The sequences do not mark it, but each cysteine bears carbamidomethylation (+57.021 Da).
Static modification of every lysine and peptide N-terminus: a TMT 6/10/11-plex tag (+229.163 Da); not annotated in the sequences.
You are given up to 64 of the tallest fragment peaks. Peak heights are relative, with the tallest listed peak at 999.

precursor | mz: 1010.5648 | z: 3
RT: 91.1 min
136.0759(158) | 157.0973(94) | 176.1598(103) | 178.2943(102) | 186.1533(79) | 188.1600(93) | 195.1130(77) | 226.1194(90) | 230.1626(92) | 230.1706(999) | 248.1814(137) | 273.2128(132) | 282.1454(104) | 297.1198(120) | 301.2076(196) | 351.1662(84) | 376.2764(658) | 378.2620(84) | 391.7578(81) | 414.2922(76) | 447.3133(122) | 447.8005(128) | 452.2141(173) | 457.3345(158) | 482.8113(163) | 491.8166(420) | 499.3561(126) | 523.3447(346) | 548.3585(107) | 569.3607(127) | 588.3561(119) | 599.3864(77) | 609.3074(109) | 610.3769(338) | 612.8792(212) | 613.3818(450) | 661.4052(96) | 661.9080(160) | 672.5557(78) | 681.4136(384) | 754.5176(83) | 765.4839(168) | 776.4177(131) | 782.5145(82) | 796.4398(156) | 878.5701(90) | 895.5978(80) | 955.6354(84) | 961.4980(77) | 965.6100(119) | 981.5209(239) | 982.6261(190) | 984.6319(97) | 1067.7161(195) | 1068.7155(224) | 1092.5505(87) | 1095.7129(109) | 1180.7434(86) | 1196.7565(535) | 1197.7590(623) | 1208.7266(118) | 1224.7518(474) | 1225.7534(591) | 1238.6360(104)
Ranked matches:
#1 LRSPVISIEPPSSTVQQGQDASFK (prob. 99%)
Formula: C128[13C]8H223N33[15N]2O42
Precursor error: +4.2 ppm
Share of listed intensity explained: 66%
Bond coverage: 13 of 23
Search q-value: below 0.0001
From protein: Basement membrane-specific heparan sulfate proteoglycan core protein (Hspg2, Q05793)
Residues: 2341-2364
Species: Mus musculus
Residues whose order the peaks leave open: L1-R2, S3-V5, P11-Q17, G18-Q19
Ions assigned: {"y1": 376.2764, "y2": 523.3447, "y3": 610.3769, "y4": 681.4136, "y5": 796.4398, "y7": 981.5209, "b2": 499.3561, "b5": 782.5145, "b5^2": 391.7578, "b6": 895.5978, "b7": 982.6261, "b7^2": 491.8166, "b8": 1095.7129, "b8^2": 548.3585, "b9": 1224.7518, "b9^2": 612.8792, "b10^2": 661.4052, "y8-17": 1092.5505, "b3-17": 569.3607, "b5-17": 765.4839, "b6-17": 878.5701, "b7-18^2": 482.8113, "a5": 754.5176, "a8": 1067.7161, "a9": 1196.7565, "int. PPS": 282.1454, "whole tag": 230.1706, "a8 M+1": 1068.7155, "a9 M+1": 1197.7590, "b9 M+1": 1225.7534}

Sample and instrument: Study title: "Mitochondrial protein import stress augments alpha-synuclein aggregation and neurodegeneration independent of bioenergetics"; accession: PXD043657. The sample derives from Mus musculus. Sample conditions: material: spinal cord, Triton X-100 insoluble fraction; extract: 0.5% Triton X-100 insoluble fraction. Proteolysis was carried out with trypsin. The experiment used Orbitrap Fusion Lumos as its mass spectrometer.